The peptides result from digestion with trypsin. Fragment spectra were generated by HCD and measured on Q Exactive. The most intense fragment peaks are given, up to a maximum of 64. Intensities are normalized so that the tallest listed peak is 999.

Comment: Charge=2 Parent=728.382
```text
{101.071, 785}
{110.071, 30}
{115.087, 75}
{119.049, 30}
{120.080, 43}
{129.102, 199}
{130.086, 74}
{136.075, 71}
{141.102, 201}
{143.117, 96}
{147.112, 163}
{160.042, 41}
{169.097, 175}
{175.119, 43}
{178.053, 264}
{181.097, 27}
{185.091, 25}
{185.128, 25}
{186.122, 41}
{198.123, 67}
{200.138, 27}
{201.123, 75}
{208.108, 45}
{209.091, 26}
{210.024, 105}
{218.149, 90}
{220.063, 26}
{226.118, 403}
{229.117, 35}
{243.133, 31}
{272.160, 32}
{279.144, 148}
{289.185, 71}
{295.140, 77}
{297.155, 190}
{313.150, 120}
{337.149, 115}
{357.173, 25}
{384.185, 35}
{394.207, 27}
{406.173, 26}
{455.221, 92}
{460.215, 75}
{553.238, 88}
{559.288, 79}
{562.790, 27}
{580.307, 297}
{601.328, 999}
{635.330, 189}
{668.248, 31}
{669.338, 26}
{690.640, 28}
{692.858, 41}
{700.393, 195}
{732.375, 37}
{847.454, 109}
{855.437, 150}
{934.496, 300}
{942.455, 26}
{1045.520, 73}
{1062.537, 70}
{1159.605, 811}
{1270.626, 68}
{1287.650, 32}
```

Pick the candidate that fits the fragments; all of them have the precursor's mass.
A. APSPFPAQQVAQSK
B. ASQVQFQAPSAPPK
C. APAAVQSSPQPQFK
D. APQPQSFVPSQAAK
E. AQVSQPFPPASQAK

APQPQSFVPSQAAK (D).

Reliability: very high, 99%
What each peak is: 601.328 [y6], 1159.605 [y11], 101.071 [Q immonium], 226.118 [internal PQ], 934.496 [y9], 580.307 [y11(2+)], 141.102 [a2], 129.102 [y1-18], 700.393 [y7], 297.155 [b3], 635.330 [y12-18(2+)], 169.097 [b2], 147.112 [y1], 855.437 [b8], 279.144 [b3-18], 313.150 [internal PQS], 847.454 [y8], 455.221 [internal PSQAA], 218.149 [y2], 559.288 [internal PQSFV], 295.140 [internal PQS-18], 201.123 [y2-17], 460.215 [internal PQSF], 130.086 [y1-17], 1045.520 [y10-17], 289.185 [y3], 1062.537 [y10], 1270.626 [y12-17], 198.123 [internal PQ-28], 120.080 [F immonium], 692.858 [y13(2+)], 384.185 [internal PSQA], 272.160 [y3-17], 1287.650 [y12], 200.138 [y2-18], 394.207 [b4], 185.091 [internal PS]